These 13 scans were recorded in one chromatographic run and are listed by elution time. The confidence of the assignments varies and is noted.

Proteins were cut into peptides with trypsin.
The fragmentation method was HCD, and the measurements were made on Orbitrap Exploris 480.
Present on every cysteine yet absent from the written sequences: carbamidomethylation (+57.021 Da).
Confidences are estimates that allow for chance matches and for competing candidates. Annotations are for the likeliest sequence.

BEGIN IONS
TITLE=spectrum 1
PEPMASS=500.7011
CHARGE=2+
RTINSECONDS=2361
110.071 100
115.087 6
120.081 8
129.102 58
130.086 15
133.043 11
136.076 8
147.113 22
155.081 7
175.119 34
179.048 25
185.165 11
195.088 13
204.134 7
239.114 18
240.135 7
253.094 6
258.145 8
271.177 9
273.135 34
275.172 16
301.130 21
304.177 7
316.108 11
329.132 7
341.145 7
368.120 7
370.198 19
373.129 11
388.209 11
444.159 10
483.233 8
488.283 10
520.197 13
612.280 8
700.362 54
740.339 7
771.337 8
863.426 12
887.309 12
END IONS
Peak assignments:
- y1 +C, 179.048
- y2 +H, 316.108
- y3 +G, 373.129
- y4 +F, 520.197
- y5++ +H, 329.132
- y7 +DD, 887.309
- y7++, 444.159
- DDH internal, 368.120
- Imm-H, 110.071
- Imm-F, 120.081
- Imm-C(cam), 133.043
Top hit: IDDHFGHC
Confidence in the match: 0.99
Molecular formula: C42H57N13O14S | Theoretical neutral mass: 999.3869 Da | Mass error: +0.8 ppm | Explained intensity: 32%

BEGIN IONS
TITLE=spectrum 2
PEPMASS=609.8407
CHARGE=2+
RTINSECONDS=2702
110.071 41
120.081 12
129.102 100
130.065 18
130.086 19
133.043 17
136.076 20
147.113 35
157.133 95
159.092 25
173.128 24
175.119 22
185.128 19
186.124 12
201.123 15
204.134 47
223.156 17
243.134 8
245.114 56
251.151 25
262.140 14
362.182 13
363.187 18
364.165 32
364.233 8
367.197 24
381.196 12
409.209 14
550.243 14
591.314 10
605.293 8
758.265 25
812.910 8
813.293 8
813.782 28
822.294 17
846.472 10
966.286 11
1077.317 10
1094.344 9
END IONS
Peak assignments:
- y2 +PE, 245.114
- b6++, 367.197
- b7 +L, 846.472
- Imm-Y, 136.076
Top hit: KLYAQELKPE
Confidence in the match: 0.60

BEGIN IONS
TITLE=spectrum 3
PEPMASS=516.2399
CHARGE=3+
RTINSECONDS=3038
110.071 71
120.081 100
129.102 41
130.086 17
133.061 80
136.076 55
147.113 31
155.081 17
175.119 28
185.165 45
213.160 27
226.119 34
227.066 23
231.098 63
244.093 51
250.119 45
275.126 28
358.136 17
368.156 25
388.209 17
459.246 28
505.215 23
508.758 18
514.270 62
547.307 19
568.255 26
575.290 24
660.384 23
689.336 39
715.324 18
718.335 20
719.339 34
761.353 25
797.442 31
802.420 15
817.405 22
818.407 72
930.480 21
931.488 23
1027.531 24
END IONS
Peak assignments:
- y1 +R, 175.119
- y5, 575.290
- y7 +GE, 761.353
- b5, 568.255
- b6 +F, 715.324
- Imm-H, 110.071
- Imm-F, 120.081
Top hit: HLMDAFAGESQANR
Confidence in the match: 0.70

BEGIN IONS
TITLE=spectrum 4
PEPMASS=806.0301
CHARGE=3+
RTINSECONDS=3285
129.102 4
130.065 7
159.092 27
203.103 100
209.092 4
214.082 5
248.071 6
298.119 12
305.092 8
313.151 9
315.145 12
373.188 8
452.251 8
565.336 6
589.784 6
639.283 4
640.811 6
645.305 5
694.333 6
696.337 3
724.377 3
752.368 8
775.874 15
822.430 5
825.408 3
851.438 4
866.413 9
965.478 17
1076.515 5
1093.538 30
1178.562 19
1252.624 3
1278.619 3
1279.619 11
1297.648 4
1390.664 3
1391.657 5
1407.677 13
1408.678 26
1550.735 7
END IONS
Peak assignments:
- y5, 694.333
- y6 +K, 822.430
- y10, 1178.562
- y10++, 589.784
- y13 +PFQ, 1550.735
- y13++, 775.874
- y14++ +V, 825.408
- b2 +SC, 248.071
- b3 +G, 305.092
- y11-NH3++, 645.305
Top hit: SCGVDTM(ox)VPFQPSGDKPVYCR
Confidence in the match: 0.90
Molecular formula: C102H158N28O34S3 | Theoretical neutral mass: 2415.0657 Da | Mass error: +1.1 ppm | Explained intensity: 18%

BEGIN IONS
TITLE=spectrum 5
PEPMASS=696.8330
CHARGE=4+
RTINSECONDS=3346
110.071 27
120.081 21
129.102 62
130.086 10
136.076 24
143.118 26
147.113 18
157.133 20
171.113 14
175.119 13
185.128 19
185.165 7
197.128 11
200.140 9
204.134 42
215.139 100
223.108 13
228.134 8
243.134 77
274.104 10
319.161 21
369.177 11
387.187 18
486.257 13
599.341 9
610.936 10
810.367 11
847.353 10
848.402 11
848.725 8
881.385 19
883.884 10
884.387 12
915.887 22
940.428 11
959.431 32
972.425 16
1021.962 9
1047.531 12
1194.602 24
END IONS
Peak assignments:
- y1 +K, 147.113
- y2 +G, 204.134
- y3 +N(deam), 319.161
- y16++, 847.353
- y17++ +H, 915.887
- y18++ +I, 972.425
- y19++ +V, 1021.962
- y23+++, 810.367
- b2 +IE, 243.134
- y1-H2O, 129.102
- y1-NH3, 130.086
- y17-CH4SO++, 883.884
- y18-CH4SO++, 940.428
- a2, 215.139
- IG-CO internal, 143.118
- IG internal, 171.113
- GDT internal, 274.104
- IGDT internal, 387.187
- Imm-H, 110.071
- Imm-F, 120.081
- Imm-Y, 136.076
- y17-CH4SO++ M+1, 884.387
Top hit: IEIGDTLVIHDTGAHGHAM(ox)GFNYN(deam)GK
Confidence in the match: 0.90
Molecular formula: C121H182N34O40S | Theoretical neutral mass: 2783.2973 Da | Mass error: +2.0 ppm | Explained intensity: 69%

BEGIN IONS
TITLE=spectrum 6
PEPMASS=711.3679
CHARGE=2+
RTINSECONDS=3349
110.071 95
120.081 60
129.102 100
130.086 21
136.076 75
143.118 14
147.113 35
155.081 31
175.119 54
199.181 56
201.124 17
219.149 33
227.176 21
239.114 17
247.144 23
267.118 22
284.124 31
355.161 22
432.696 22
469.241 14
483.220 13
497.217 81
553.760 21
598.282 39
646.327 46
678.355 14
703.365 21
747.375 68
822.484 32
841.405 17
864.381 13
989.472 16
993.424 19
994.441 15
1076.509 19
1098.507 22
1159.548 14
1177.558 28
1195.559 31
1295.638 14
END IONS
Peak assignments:
- y4, 469.241
- y8, 841.405
- y11 +GEA, 1098.507
- y12 +P, 1195.559
- y12++, 598.282
- b2 +IL, 227.176
- y12-H2O, 1177.558
- a2, 199.181
- PGE internal, 284.124
- PGEA internal, 355.161
- Imm-H, 110.071
Top hit: ILPGEAAEATHELA
Confidence in the match: 0.85
Molecular formula: C62H100N16O22 | Theoretical neutral mass: 1420.7198 Da | Mass error: +1.0 ppm | Explained intensity: 29%

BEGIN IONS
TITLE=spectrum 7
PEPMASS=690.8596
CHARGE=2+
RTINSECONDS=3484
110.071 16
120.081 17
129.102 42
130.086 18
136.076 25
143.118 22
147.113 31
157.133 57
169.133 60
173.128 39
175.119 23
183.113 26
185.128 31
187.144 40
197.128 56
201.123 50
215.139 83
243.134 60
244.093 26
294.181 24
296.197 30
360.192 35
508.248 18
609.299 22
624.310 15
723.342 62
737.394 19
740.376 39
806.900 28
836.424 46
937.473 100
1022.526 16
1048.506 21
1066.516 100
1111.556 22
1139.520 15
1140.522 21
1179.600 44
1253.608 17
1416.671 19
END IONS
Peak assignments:
- y1 +R, 175.119
- y4 +GFE, 508.248
- y5 +T, 609.299
- y6 +N, 723.342
- y7 +L, 836.424
- y8 +T, 937.473
- y9 +E, 1066.516
- y10 +I, 1179.600
- b2 +VT, 201.123
- y9-H2O, 1048.506
- b2-H2O, 183.113
- b3-H2O, 296.197
- a2, 173.128
- TI-CO internal, 187.144
- TI-H2O internal, 197.128
- TI internal, 215.139
- IE internal, 243.134
- Imm-F, 120.081
Top hit: VTIETLNTGFER with an M+1 precursor
Confidence in the match: 0.90
Molecular formula: C60H98N16O21 | Theoretical neutral mass: 1378.7092 Da | Explained intensity: 58%

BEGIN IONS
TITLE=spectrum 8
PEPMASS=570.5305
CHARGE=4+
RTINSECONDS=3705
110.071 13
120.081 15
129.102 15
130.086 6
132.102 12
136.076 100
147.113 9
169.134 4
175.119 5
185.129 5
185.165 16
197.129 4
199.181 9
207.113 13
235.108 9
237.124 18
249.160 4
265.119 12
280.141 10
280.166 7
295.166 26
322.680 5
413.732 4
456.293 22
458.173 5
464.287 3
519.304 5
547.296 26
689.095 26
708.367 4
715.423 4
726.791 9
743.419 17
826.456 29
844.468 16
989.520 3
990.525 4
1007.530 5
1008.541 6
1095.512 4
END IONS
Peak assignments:
- y1 +K, 147.113
- y9, 1095.512
- b2 +AY, 235.108
- y1-H2O, 129.102
- y1-NH3, 130.086
- y4-NH3++, 265.119
- a2, 207.113
- Imm-H, 110.071
- Imm-F, 120.081
- Imm-Y, 136.076
Top hit: AYIIPSSDSHLSEYVADHFK
Confidence in the match: 0.60

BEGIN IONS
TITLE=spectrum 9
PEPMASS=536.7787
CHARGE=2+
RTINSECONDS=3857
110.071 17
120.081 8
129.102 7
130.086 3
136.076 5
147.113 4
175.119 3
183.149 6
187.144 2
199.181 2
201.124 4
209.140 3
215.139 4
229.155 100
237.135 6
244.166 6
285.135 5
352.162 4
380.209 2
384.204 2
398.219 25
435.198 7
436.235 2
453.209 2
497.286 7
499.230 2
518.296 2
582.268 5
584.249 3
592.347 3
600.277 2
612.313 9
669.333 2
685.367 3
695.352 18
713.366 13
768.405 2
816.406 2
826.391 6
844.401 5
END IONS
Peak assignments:
- y2 +PI, 229.155
- b3 +IFH, 398.219
- b4 +V, 497.286
- b5 +D, 612.313
- b6 +T, 713.366
- b7 +M, 844.401
- b3-H2O, 380.209
- b6-H2O, 695.352
- b7-H2O, 826.391
- a6, 685.367
- a7, 816.406
- HV-CO internal, 209.140
- HV internal, 237.135
- FH internal, 285.135
- HVD internal, 352.162
- FHV internal, 384.204
- HVDT internal, 453.209
- FHVD internal, 499.230
- Imm-H, 110.071
- Imm-F, 120.081
Top hit: IFHVDTMPI
Confidence in the match: 0.99
Molecular formula: C50H77N11O13S | Theoretical neutral mass: 1071.5423 Da | Mass error: +0.5 ppm | Explained intensity: 77%

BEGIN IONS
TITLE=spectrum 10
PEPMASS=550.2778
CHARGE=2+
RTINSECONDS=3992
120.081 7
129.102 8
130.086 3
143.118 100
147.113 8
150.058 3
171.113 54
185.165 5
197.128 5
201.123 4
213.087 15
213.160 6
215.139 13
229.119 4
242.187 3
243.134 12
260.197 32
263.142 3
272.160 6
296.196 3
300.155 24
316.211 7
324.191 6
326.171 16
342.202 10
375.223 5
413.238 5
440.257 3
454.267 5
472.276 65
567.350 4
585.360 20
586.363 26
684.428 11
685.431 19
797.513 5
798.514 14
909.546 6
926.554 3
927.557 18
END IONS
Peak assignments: none
Top hit: unassigned

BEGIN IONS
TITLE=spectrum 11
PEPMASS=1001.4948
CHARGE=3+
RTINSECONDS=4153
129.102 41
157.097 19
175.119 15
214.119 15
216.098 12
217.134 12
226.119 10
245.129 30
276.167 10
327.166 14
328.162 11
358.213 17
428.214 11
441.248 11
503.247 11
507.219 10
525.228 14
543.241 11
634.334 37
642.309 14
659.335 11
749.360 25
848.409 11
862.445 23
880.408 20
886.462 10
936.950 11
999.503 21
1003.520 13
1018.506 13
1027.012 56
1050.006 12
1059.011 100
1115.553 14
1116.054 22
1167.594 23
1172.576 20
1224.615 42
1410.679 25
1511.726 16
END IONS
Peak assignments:
- y1 +R, 175.119
- y2 +T, 276.167
- y5 +MNI, 634.334
- y6 +D, 749.360
- y7 +L, 862.445
- y8 +H, 999.503
- y10 +PA, 1167.594
- y11 +G, 1224.615
- y13 +GE, 1410.679
- y14 +T, 1511.726
- y16++ +TM(ox), 880.408
- y17++ +I, 936.950
- y19++ +PF, 1059.011
- y20++ +L, 1115.553
- y21++ +N, 1172.576
- b2 +GV, 157.097
- b7, 659.335
- b9 +NL, 886.462
- y16-CH4SO++, 848.409
- y19-CH4SO++, 1027.012
- y19-H2O++, 1050.006
- b3-H2O, 226.119
- b4-H2O, 327.166
- b5-H2O, 428.214
- b6-NH3, 543.241
- b7-NH3, 642.309
- a2, 129.102
- NV internal, 214.119
- TN internal, 216.098
- PF-CO internal, 217.134
- PF internal, 245.129
- NVN internal, 328.162
- LPF internal, 358.213
- NVNL internal, 441.248
- y20++ M+1, 1116.054
Top hit: GVSTTNVNLPFITM(ox)TGEGPAHLDMNITR
Confidence in the match: 0.99
Molecular formula: C128H208N36O43S2 | Theoretical neutral mass: 3001.4637 Da | Mass error: -0.4 ppm | Explained intensity: 92%

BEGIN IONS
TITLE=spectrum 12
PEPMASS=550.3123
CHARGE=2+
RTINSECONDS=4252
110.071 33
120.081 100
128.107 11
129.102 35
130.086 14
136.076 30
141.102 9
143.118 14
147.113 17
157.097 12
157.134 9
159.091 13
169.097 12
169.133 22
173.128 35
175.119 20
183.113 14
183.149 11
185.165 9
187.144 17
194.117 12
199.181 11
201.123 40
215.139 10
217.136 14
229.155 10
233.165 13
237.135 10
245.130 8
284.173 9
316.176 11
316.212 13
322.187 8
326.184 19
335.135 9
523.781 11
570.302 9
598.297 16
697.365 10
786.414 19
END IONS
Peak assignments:
- y3 +HVA, 326.184
- y7, 786.414
- b2 +VT, 201.123
- b2-H2O, 183.113
- a2, 173.128
- ALH internal, 322.187
- Imm-H, 110.071
- Imm-F, 120.081
Top hit: VTIFEALHVA
Confidence in the match: 0.50

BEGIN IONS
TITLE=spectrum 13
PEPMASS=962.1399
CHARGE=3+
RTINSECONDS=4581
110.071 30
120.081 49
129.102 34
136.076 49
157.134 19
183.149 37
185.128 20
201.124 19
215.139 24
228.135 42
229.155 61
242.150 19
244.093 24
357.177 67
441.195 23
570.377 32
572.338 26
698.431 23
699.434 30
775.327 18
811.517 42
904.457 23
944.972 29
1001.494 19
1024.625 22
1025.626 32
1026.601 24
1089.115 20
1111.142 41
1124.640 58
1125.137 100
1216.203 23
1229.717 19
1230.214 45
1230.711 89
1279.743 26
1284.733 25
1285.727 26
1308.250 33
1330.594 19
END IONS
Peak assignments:
- y12, 1330.594
- b2 +IN, 228.135
- b3 +E, 357.177
- Imm-H, 110.071
- Imm-Y, 136.076
Top hit: INELVDSLTLEDLVHEYNVMSGHSGI
Confidence in the match: 0.45